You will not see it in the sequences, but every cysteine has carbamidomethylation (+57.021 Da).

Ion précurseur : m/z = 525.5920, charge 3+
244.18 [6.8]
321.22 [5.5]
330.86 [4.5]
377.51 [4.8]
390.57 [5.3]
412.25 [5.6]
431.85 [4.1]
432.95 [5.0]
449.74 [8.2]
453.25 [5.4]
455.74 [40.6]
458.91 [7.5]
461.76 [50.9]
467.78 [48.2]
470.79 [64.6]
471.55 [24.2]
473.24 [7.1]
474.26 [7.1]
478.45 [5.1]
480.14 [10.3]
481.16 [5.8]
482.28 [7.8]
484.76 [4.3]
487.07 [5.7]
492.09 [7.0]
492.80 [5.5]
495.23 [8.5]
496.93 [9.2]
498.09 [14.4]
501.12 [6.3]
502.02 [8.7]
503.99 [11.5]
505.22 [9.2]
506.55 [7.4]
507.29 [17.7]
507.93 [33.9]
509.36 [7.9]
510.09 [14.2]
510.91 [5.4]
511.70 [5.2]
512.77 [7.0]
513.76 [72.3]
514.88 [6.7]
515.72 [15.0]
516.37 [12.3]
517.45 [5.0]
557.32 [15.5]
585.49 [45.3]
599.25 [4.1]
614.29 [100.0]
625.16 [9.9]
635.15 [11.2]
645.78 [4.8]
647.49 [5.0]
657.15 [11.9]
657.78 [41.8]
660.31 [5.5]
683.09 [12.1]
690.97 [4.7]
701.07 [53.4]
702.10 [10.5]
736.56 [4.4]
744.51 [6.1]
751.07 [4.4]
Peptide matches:
  SSSSGGGDPEGLRGRR	0.90
Elemental formula: C60H103N25O25; Calculated mass: 1573.7557 Da; Precursor mass error: -1.0 ppm; Cleavages seen: 5 of 15; From protein: Monofunctional C1-tetrahydrofolate synthase, mitochondrial (Mthfd1l, Q3V3R1); Order not fixed by the main ion series: S4-G5, G6-D8, P9-L12, R13-R16
Peaks accounted for:
y8^2	470.79
y11^2	585.49
y13^2	657.78
y15^2	744.51
b8	635.15
b12^2	516.37
b12-H2O^2	507.29
y14^3 or b15^3	467.78
y14^2 or b15^2	701.07

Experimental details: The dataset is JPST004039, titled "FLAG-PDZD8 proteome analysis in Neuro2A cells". Sample from Mus musculus. The study identifies proteins that associate with PDZD8 in mouse Neuro2A cells. FLAG-PDZD8 complexes were immunopurified from cells stably expressing FLAG-PDZD8 or a control vector, separated by SDS-PAGE and analysed by shotgun proteomics, with proteins found in the control subtracted. The sample: strain: Neuro2A; material: cells; extract: anti-FLAG immunoprecipitate. Digestion enzyme: trypsin. MS used: LTQ Orbitrap. Fragment masses are of low resolution, good to about 0.5 m/z.